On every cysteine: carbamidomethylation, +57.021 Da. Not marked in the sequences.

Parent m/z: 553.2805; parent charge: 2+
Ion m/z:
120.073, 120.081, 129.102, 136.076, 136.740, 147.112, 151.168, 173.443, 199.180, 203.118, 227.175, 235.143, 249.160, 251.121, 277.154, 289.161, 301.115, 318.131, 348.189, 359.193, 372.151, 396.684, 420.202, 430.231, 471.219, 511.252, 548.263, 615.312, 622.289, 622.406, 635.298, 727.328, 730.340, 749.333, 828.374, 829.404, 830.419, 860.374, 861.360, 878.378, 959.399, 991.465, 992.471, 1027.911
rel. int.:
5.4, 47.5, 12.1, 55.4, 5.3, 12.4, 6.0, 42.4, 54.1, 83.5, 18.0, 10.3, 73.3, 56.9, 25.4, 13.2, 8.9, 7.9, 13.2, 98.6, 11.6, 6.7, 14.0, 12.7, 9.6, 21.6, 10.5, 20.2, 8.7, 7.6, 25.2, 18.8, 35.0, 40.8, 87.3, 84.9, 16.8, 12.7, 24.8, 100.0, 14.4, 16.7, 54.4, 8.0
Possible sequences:
  IYVDNAAPDK 0.99
Formula: C49H76N12O17; Calculated monoisotopic mass: 1104.5451 Da; Backbone bonds with an ion: 7 of 9; Observed mass: 1104.546 Da; Residues the ladder does not order: N5-A6, P8-D9
Peaks accounted for:
y1-H2O 129.102
immonium Y 136.076
y1 147.112
a2 249.160
b2 277.154
int. DNA 301.115
y3 359.193
int. DNAA 372.151
y4 430.231
y6 615.312
y7 730.340
y8 829.404
y9 992.471
Likely co-fragmented peptide: LLENSQMGGR [z=2] - b2 227.175, y3 289.161, y4 420.202, y5 548.263, y6 635.298, y7 749.333, y8 878.378, y9 991.465

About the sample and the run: The sample derives from Mus musculus. Immunoprecipitation of SLX/SLXL1 from mouse testis lysate followed by mass spectrometry. Testes from wild type, Slx knockout, Slxl1 knockout and double knockout males were compared to identify interacting proteins. Sample conditions: material: testis lysate; treatment: SLX/SLXL1 antibody immunoprecipitation. Protease: trypsin. Fragmentation method: HCD.